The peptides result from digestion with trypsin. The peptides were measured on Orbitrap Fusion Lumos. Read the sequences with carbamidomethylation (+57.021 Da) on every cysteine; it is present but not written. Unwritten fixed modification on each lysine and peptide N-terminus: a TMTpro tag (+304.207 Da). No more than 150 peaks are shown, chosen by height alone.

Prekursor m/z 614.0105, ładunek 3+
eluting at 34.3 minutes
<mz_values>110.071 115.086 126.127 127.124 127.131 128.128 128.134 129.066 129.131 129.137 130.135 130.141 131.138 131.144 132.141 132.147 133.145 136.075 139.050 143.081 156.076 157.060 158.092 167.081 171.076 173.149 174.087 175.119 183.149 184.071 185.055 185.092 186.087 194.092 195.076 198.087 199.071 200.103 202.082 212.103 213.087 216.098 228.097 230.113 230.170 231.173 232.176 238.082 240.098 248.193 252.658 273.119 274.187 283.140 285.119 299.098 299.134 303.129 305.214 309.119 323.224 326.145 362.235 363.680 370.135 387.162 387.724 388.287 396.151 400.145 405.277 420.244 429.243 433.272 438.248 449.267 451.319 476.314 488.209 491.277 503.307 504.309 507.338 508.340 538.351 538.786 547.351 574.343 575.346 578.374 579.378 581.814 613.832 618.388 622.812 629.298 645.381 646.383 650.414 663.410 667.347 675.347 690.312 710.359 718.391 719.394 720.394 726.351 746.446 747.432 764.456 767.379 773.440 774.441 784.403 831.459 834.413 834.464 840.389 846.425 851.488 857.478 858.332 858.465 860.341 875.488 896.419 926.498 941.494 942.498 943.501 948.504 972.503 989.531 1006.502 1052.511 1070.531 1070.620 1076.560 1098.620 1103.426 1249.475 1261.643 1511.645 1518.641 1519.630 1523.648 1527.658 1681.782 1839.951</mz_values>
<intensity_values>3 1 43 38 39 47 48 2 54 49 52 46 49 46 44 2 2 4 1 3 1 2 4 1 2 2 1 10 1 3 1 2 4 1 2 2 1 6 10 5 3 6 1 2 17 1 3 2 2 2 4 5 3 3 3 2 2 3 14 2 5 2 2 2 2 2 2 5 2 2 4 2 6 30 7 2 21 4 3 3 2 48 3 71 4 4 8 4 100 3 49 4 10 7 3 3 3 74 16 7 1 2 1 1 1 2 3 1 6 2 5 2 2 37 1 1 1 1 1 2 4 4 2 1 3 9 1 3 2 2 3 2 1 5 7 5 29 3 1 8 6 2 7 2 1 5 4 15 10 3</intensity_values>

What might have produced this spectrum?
{"QAAAQTNSNAAGK": "near certain"}

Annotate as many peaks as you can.
- 451.32: y1
- 508.34: y2
- 579.38: y3
- 650.41: y4
- 764.46: y5
- 851.49: y6
- 433.27: b1
- 504.31: b2
- 575.35: b3
- 646.38: b4
- 774.44: b5
- 875.49: b6
- 989.53: b7
- 1076.56: b8
- 1261.64: b10
- 747.43: y5-NH3
- 834.46: y6-NH3
- 948.50: y7-NH3
- 857.48: b6-H2O
- 858.47: b6-NH3
- 972.50: b7-NH3
- 405.28: a1
- 476.31: a2
- 547.35: a3
- 618.39: a4
- 746.45: a5
- 115.09: int AA-CO
- 129.07: int AG
- 143.08: int AA
- 158.09: int NA-CO
- 174.09: int NS-CO
- 184.07: int NS-H2O
- 186.09: int NA
- 198.09: int TN-H2O
- 200.10: int AQ
- 202.08: int NS
- 212.10: int QT-H2O
- 216.10: int TN
- 230.11: int QT
- 273.12: int SNA
- 285.12: int TNS-H2O
- 303.13: int TNS
- 387.16: int NSNA
- 305.21: intact tag
- 126.13: reporter ion
- 127.12: reporter ion
- 127.13: reporter ion
- 128.13: reporter ion
- 128.13: reporter ion
- 129.13: reporter ion
- 129.14: reporter ion
- 130.14: reporter ion
- 130.14: reporter ion
- 131.14: reporter ion
- 131.14: reporter ion
- 132.14: reporter ion
- 132.15: reporter ion
- 133.15: reporter ion

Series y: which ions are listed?
y1, y2, y3, y4, y5 and y6.

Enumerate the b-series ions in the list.
b1, b2, b3, b4, b5, b6, b7, b8 and b10.

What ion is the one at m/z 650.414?
m/z 650.414: y4, the last 4 residues (AAGK), charge 1+.

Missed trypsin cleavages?
None.